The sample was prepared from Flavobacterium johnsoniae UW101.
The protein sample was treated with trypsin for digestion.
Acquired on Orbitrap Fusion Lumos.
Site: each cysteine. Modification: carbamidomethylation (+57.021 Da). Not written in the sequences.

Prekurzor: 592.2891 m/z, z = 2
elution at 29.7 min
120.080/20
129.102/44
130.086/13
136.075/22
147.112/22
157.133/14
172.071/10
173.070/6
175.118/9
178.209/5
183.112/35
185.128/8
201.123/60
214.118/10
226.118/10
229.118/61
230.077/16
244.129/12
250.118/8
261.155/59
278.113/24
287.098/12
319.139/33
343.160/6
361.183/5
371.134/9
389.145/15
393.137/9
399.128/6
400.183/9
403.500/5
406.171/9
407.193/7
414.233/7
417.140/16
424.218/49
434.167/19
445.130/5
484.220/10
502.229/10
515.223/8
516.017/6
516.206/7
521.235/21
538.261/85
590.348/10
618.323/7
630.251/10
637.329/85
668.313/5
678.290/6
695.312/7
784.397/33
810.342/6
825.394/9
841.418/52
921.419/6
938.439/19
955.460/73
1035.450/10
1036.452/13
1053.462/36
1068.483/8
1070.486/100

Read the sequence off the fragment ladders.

Precursor m/z 592.2891, charge 2+, neutral mass 1182.564 Da.

Start at 19.018 (water plus a proton) and follow the y series from the C-terminus:
y1 147.112: +128.094 = K
y2 261.155: +114.043 = N
y3 424.218: +163.063 = Y
y4 538.261: +114.043 = N
y5 637.329: +99.068 = V
y6 784.397: +147.068 = F
y7 841.418: +57.021 = G
y8 955.460: +114.042 = N
y9 1070.486: +115.026 = D
Spacing between the final y ion and MH+: 113.08 = L/I

b ions read from the N-terminal end; the starting point is a proton (1.007):
b2 229.118: +228.111 = a mass that would fit D + L/I, or E + V, or M + P
b3 343.160: +114.042 = N
b4 400.183: +57.023 = G

The match is the peptide IDNGFVNYNK. Its calculated mass is 1182.567 Da. These steps cannot tell L from I.

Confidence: very high
Peak assignments: 147.112 = y_1; 261.155 = y_2; 424.218 = y_3; 538.261 = y_4; 637.329 = y_5; 784.397 = y_6; 841.418 = y_7; 955.460 = y_8; 1070.486 = y_9; 229.118 = b_2; 343.160 = b_3; 400.183 = b_4; 129.102 = y_1-H2O; 130.086 = y_1-NH3; 244.129 = y_2-NH3; 407.193 = y_3-NH3; 521.235 = y_4-NH3; 938.439 = y_8-NH3; 1053.462 = y_9-NH3; 201.123 = a_2; 172.071 = int(NG); 214.118 = int(VN); 230.077 = int(DN); 250.118 = int(NY-CO); 278.113 = int(NY); 287.098 = int(DNG); 319.139 = int(NGF); 361.183 = int(FVN); 434.167 = int(DNGF); 120.080 = immonium F; 136.075 = immonium Y